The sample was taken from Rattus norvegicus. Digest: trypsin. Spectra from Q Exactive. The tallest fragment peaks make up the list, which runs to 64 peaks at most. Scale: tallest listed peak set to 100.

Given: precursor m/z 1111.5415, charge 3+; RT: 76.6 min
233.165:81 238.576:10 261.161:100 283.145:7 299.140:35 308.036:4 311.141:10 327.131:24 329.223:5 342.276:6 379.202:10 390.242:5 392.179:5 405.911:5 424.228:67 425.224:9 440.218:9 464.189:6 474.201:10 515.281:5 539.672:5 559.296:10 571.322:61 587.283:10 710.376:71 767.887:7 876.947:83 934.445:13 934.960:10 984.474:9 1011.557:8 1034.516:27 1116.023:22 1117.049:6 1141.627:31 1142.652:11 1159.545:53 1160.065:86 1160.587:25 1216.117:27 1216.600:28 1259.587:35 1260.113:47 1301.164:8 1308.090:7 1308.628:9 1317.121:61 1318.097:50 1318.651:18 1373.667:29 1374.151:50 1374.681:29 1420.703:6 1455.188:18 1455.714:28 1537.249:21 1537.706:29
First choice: IFYYIDSLSYTVDAFDYDLPTGQISNRR 90%
Elemental formula: C153H222N36O48
Monoisotopic mass: 3331.6037 Da
Precursor error: -0.3 ppm
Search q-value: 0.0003
Source protein: Regucalcin (Rgn, Q03336)
Position in protein: 164-191
Species: Rattus norvegicus
Ions assigned: 233.165 is a2; 261.161 is b2; 283.145 is int FY-CO; 299.140 is int YY-CO; 311.141 is int FY; 327.131 is int YY; 392.179 is int YID; 424.228 is b3; 440.218 is int YYI; 474.201 is int FYY; 571.322 is y10²⁺; 587.283 is b4; 710.376 is y12²⁺; 767.887 is y13²⁺; 876.947 is y15²⁺; 934.445 is y16²⁺; 1034.516 is y18²⁺; 1116.023 is y19²⁺; 1141.627 is y10; 1159.545 is y20²⁺; 1216.117 is y21²⁺; 1308.628 is y23-NH3²⁺; 1317.121 is y23²⁺; 1373.667 is y24²⁺; 1455.188 is y25²⁺